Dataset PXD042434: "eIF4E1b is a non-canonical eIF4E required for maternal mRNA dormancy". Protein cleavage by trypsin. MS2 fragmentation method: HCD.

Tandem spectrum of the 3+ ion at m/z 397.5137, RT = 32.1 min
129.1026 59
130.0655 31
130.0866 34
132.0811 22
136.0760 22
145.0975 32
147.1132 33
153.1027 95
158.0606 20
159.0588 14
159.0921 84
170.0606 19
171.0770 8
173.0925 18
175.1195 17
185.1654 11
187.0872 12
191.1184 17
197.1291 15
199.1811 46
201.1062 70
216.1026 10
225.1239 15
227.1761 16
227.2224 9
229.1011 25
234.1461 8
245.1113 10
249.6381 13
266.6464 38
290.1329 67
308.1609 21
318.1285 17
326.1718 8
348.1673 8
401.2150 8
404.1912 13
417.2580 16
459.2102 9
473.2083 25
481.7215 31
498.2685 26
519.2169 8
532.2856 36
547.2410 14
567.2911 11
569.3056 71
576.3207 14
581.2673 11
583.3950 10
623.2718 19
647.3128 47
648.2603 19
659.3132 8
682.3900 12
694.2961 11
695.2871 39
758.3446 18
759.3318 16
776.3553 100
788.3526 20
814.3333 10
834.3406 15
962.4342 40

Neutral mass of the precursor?
1189.519 Da, found by subtracting 1.00728 from the m/z and multiplying the difference by 3.

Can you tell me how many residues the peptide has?
9 residues.

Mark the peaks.
m/z 129.1026: y1-H2O
m/z 130.0866: y1-NH3
m/z 147.1132: y1
m/z 159.0921: imm W
m/z 201.1062: a2
m/z 229.1011: b2
m/z 266.6464: y4 2+
m/z 417.2580: y3
m/z 473.2083: y7-NH3 2+
m/z 481.7215: y7 2+
m/z 532.2856: y4
m/z 547.2410: y8 2+
m/z 647.3128: y5
m/z 758.3446: y6-H2O
m/z 759.3318: y6-NH3
m/z 776.3553: y6
m/z 962.4342: y7

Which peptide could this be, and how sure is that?
PMWEDDRNK
Confidence: near certain
Competing matches: n/a